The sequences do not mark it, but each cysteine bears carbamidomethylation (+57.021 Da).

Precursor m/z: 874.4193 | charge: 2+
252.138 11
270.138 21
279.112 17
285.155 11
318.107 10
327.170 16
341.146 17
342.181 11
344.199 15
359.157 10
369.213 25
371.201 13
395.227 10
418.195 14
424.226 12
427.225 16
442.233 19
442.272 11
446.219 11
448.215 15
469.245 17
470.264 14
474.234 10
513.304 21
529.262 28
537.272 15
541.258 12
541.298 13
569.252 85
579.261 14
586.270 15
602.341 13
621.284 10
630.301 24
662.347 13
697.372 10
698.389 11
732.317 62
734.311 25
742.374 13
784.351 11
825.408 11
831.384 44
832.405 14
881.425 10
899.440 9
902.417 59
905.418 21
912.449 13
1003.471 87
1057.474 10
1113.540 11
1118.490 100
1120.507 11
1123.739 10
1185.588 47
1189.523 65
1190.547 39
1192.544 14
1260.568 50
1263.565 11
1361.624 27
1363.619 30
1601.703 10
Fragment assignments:
y4	569.252
y5 +Y	732.317
y6 +V	831.384
y7 +A	902.417
y8 +T	1003.471
y9 +D	1118.490
y10 +A	1189.523
y11 +A	1260.568
y12 +T	1361.624
y10-H2O²⁺	586.270
b4-H2O	369.213
b5-H2O	470.264
b6-H2O	541.298
b10-H2O	899.440
internal TAAD	359.157
Potential peptides:
  LSSVTAADTAVYYCAR, 99%
Formula: C75H118N20O26S; Calculated mass: 1746.8247 Da; Precursor mass error: -0.4 ppm; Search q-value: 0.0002; Precursor neutral mass: 1746.824 Da

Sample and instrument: Species of origin: Homo sapiens. Digest: trypsin. Data acquired on timsTOF Pro. Processing: isotope clusters collapsed and converted to charge 1; other peaks left as measured.